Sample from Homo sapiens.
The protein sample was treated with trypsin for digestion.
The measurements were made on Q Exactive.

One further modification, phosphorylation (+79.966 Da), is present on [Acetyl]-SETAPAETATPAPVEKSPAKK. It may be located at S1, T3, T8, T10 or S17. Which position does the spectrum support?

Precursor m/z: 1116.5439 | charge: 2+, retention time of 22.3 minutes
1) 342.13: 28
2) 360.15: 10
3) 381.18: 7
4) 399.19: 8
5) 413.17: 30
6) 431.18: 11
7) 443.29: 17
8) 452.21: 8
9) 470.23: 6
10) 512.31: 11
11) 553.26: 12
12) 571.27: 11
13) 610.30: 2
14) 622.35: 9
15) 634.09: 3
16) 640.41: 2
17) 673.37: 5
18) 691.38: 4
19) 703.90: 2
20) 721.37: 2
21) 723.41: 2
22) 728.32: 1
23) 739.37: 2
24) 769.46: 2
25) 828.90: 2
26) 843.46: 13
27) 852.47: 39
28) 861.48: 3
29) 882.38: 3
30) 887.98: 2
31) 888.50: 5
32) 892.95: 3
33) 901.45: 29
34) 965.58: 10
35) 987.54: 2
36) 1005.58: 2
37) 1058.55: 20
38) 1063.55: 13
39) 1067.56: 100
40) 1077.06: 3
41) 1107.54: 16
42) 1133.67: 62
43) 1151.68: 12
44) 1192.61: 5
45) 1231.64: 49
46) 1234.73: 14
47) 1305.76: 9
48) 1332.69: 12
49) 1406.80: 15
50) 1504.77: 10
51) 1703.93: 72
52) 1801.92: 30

Site = S17; peptide = [Acetyl]-SETAPAETATPAPVEKS[Phospho]PAKK. It is S17, and not T10, that fits y5 at 610.30, y9 at 1063.55 and y11 at 1231.64. S17, not T8, is consistent with y9 at 1063.55, y11 at 1231.64 and y12 at 1332.69. A fit to y17^2+ at 901.45, y11 at 1231.64 and y17 at 1801.92 is obtained with S17 and not with T3.

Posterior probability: 99%
Ion assignments:
y5: 610.30
y9: 1063.55
y11: 1231.64
y12: 1332.69
y14: 1504.77
y17: 1801.92
y17^2+: 901.45
b3: 360.15
b4: 431.18
b7: 728.32
y5-98: 512.31
y6-98: 640.41
y6-17: 721.37
y7-98: 769.46
y9-98: 965.58
y11-98: 1133.67
y12-98: 1234.73
y13-98: 1305.76
y14-98: 1406.80
y14-98^2+: 703.90
y17-98: 1703.93
y17-98^2+: 852.47
y17-17^2+: 892.95
y18-98^2+: 887.98
b3-18: 342.13
b4-18: 413.17
b9-18: 882.38
precursor-98^2+: 1067.56
precursor-18^2+: 1107.54
internal-PAETA: 470.23
internal-PAETAT: 571.27
internal-PAPVEK: 622.35